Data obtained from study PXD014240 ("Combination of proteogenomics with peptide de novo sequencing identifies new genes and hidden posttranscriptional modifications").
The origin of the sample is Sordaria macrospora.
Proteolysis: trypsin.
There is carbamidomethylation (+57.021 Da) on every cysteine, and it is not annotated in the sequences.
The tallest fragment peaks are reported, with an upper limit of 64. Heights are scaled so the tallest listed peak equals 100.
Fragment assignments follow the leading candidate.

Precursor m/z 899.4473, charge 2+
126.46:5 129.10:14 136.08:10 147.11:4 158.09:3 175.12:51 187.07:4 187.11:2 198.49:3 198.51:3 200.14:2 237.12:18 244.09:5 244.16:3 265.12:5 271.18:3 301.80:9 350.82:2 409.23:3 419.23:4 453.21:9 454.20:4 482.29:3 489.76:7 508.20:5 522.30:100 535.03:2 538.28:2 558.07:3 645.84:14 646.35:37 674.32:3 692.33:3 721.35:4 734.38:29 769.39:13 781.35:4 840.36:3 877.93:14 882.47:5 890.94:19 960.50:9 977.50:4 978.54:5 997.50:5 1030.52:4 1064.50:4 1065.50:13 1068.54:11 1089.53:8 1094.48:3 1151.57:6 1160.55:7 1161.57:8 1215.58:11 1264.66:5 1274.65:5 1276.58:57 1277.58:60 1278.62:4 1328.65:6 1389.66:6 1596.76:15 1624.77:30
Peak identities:
| m/z | ion |
|---|---|
| 136.08 | Imm-Y |
| 158.09 | y1-NH3 |
| 175.12 | y1 |
| 237.12 | a2 |
| 244.09 | internal QD |
| 265.12 | b2 |
| 271.18 | y2-NH3 |
| 508.20 | b4 |
| 522.30 | y4 |
| 645.84 | y11^2 |
| 674.32 | b6-H2O |
| 692.33 | b6 |
| 734.38 | y6 |
| 890.94 | precursor-NH3^2 |
| 960.50 | y8-NH3 |
| 977.50 | y8 |
| 1064.50 | b9 |
| 1089.53 | y9-NH3 |
| 1161.57 | b10 |
| 1276.58 | b11 |
| 1277.58 | b11 iso1 |
Candidate: TYQDLAESRPDSFIR
P(correct): 0.90
PTMs: none
Chemical formula: C78H120N22O27
Calculated monoisotopic mass: 1796.8693 Da
Matched intensity: 58%
Bond coverage: 8 of 14
Source protein: Aminotransferase class V domain-containing protein (SMACR_07302, A0A8S8ZNT8)
Organism: Sordaria macrospora
Precursor neutral mass: 1796.880 Da